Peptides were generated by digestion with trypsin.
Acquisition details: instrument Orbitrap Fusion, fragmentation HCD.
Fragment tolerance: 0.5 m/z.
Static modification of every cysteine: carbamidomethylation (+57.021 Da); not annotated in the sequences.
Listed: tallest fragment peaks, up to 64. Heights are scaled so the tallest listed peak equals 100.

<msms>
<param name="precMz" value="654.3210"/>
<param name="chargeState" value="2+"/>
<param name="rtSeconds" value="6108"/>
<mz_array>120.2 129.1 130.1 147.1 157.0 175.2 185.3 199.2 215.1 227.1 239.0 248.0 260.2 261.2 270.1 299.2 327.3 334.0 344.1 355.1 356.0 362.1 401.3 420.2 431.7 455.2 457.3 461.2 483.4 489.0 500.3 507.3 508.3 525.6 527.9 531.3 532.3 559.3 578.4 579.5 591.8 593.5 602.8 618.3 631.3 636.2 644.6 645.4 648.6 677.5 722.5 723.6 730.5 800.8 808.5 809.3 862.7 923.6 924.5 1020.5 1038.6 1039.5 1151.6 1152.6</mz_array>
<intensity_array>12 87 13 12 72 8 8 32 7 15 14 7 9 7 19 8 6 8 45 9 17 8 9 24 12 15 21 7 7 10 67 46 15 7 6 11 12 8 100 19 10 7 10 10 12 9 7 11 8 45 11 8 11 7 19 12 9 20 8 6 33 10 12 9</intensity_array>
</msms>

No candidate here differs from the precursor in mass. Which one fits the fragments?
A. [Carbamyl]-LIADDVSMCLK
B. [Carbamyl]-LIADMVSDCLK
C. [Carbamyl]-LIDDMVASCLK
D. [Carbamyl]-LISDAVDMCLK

Best fit: C
The b and y ions that match come to 7 for A, 7 for B, 15 for C and 8 for D.

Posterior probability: 0.90
Labelled peaks:
129.1,a(1)
147.1,y(1)
157.0,b(1)
260.2,y(2)
270.1,b(2)
420.2,y(3)
500.3,b(4)
507.3,y(4)
508.3,y(4) iso1
578.4,y(5)
579.5,y(5) iso1
631.3,b(5)
645.4,precursor-H2O²⁺
677.5,y(6)
730.5,b(6)
808.5,y(7)
809.3,y(7) iso1
923.6,y(8)
924.5,y(8) iso1
1038.6,y(9)
1039.5,y(9) iso1
1151.6,y(10)
1152.6,y(10) iso1